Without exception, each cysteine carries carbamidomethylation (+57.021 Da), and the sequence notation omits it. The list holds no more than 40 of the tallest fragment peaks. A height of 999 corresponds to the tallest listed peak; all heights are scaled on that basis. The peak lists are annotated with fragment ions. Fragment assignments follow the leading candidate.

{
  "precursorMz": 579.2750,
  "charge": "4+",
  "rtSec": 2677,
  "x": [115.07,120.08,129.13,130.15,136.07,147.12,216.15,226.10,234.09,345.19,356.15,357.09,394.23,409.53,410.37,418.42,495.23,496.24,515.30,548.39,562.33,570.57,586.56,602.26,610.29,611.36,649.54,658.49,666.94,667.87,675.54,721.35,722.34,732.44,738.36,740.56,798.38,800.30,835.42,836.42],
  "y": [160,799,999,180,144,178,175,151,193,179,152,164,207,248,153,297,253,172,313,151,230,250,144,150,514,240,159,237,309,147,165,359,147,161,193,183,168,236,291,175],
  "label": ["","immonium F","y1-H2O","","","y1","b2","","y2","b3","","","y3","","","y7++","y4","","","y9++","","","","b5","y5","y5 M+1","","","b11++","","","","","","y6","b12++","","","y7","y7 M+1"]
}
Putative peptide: KSEQENNNFKLFPQDTCSK
Estimated confidence: 0.99
Modifications: only the fixed ones | Formula: C98H152N28O35S | Cleavages seen: 12 of 18 | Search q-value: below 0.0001 | Organism: Mus musculus | Measured neutral mass: 2313.071 Da | Order not shown by the fragments: K1-S2, Q4-E5, N6-K10

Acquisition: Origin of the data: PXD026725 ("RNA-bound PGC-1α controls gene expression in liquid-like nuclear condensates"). The sample originates from Mus musculus. The protease here was trypsin. Fragment masses are of low resolution, good to about 0.5 m/z.